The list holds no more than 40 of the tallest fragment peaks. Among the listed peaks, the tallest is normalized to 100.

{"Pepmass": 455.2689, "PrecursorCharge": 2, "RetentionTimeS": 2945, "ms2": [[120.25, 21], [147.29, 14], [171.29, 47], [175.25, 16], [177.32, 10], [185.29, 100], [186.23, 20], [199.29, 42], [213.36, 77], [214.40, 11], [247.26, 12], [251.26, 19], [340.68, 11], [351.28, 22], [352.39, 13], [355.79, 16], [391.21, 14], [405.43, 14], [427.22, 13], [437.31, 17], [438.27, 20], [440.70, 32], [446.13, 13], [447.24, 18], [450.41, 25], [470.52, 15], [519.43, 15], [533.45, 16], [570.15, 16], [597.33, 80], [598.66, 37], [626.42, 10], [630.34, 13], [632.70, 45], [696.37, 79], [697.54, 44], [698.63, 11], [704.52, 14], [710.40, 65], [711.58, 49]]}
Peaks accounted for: 185.29 is a(2), 213.36 is b(2), 598.66 is y(5) or b(6), 440.70 is b(4), 175.25 is y(1), 470.52 is y(4)
Peptide call: VLVQTGHR
Probability correct: 75%
Could also be: VLVFVM[Oxidation]GK with an M+1 precursor, 10%
Measured neutral mass: 908.523 Da

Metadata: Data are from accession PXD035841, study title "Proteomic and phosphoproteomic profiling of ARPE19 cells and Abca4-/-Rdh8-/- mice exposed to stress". Species in the dataset: Homo sapiens and Mus musculus. The sample: genotype: Abca4-/-Rdh8-/- double knockout; material: retina. enzyme=trypsin. Instrument: Orbitrap Fusion Lumos; fragmentation: HCD. Fragments were measured at unit resolution, so match them within 0.5 m/z.